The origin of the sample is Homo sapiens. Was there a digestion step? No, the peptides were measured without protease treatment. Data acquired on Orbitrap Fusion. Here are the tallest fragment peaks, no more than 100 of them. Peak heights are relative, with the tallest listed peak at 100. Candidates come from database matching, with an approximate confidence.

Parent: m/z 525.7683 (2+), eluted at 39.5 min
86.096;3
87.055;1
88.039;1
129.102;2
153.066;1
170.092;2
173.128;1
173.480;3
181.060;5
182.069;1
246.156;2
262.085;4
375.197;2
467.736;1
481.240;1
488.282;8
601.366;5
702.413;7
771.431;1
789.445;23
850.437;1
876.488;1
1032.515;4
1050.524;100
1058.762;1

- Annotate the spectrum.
  246.156 [y2 +RA]; 375.197 [y3 +E]; 488.282 [y4 +L]; 601.366 [y5 +L]; 702.413 [y6 +T]; 789.445 [y7 +S]; 262.085 [b2 +NM[Oxidation]]; 481.240 [b8++]; 771.431 [y7-H2O]; 87.055 [a1]; 1050.524 [parent]; 86.096 [immonium L/I]

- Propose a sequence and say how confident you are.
  1. NM[Oxidation]STLLERA (99%)

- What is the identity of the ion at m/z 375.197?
  Peak m/z 375.197 -> y3: the last 3 residues (ERA), charge 1+.

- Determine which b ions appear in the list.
  b2 and b8.